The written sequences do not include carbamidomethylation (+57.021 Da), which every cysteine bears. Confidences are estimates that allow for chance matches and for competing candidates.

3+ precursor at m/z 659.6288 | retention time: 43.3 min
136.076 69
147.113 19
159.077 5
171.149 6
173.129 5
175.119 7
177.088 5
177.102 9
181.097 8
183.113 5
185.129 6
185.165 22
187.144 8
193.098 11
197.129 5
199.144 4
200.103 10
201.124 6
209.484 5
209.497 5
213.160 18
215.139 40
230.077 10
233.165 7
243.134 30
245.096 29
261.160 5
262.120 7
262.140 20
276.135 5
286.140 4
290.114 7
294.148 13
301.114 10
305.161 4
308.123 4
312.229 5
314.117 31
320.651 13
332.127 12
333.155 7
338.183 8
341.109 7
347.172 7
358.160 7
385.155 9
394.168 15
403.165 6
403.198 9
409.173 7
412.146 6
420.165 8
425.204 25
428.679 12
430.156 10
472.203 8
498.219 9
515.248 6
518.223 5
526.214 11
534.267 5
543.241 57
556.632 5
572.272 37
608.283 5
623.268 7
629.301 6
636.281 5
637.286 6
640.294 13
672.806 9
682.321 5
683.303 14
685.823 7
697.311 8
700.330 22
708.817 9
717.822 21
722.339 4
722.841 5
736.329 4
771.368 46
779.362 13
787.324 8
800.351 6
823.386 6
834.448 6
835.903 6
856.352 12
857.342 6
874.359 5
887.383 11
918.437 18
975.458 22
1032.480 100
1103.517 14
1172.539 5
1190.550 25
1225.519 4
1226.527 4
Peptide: LEDNAPM(+15.99)SAGGFAQFYDK, 0.99
PTMs: oxidation on M7
Formula: C87H125N21O30S
Monoisotopic mass: 1975.8622 Da
Precursor mass error: +1.2 ppm
Matched intensity: 67%
Bonds covered: 16 of 17
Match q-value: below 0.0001
Observed mass: 1975.865 Da
Stretches of unproven order: L1-E2
Peaks accounted for: imm. Y = 136.08, y1 = 147.11, int(SA) = 159.08, int(AQ) = 200.10, a2 = 215.14, int(DN) = 230.08, b2 = 243.13, int(PM(+15.99)) = 245.10, int(GGF) = 262.12, y2 = 262.14, int(QF) = 276.14, int(DNA) = 301.11, int(PM(+15.99)S-H2O) = 314.12, int(PM(+15.99)S) = 332.13, int(AGGF) = 333.16, int(FAQ) = 347.17, b3 = 358.16, int(APM(+15.99)S) = 403.17, y3 = 425.20, int(EDNA) = 430.16, b4 = 472.20, a5 = 515.25, b5-NH3 = 526.21, b5 = 543.24, y4 = 572.27, b6-NH3 = 623.27, b6 = 640.29, y5-H2O = 682.32, y5-NH3 = 683.30, y13-CH4SO^2 = 685.82, y5 = 700.33, y13-H2O^2 = 708.82, y13^2 = 717.82, y6 = 771.37, b7 = 787.32, b8-H2O = 856.35, b8-NH3 = 857.34, b8 = 874.36, y7 = 918.44, y8 = 975.46, y9 = 1032.48, y10 = 1103.52, y11-H2O = 1172.54, y11 = 1190.55

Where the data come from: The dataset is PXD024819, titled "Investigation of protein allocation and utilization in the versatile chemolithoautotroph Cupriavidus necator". Species of origin: Cupriavidus necator H16. Recorded for this sample: strain: H16 (DSM 428); genome: GCA_000009285.2; material: whole cells; setting: chemostat steady state; medium: minimal medium, ammonium limitation (fructose carbon source); dilution rate: 0.20 per hour. Enzyme used for proteolysis: trypsin. How were the spectra acquired? On Q Exactive HF, using HCD.